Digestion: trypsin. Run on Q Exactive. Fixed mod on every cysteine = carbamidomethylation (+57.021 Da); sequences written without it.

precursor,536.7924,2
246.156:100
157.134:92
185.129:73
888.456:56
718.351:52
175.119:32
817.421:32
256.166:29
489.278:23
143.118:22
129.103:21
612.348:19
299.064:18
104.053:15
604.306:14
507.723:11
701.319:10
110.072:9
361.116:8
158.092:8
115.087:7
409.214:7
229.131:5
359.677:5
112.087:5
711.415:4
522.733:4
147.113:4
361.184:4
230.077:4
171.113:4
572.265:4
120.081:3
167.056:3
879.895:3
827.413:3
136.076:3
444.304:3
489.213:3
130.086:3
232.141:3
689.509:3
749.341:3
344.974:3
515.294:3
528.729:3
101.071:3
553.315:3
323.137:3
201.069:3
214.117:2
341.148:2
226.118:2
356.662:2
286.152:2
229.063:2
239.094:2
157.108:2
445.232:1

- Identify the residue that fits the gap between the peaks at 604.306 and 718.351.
  They sit 114.045 apart, and that matches asparagine (N) (residue mass 114.043).

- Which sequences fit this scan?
  ALAVNDKDAR
Confidence in the match: high, 99%

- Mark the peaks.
    112.087 imm R-NH3
  143.118 int(AV-CO)
  157.108 y1-H2O
  157.134 a2
  158.092 y1-NH3
  171.113 int(AV)
  175.119 y1
  185.129 b2
  214.117 int(VN)
  229.131 y2-NH3
  230.077 int(ND)
  246.156 y2
  256.166 b3
  359.677 y6++
  361.184 y3
  409.214 y7++
  489.278 y4
  604.306 y5
  701.319 y6-NH3
  718.351 y6
  817.421 y7
  888.456 y8

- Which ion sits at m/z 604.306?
  Identity of m/z 604.306: y5 - the last 5 residues (DKDAR), charge 1+.

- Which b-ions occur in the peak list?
  b2 and b3.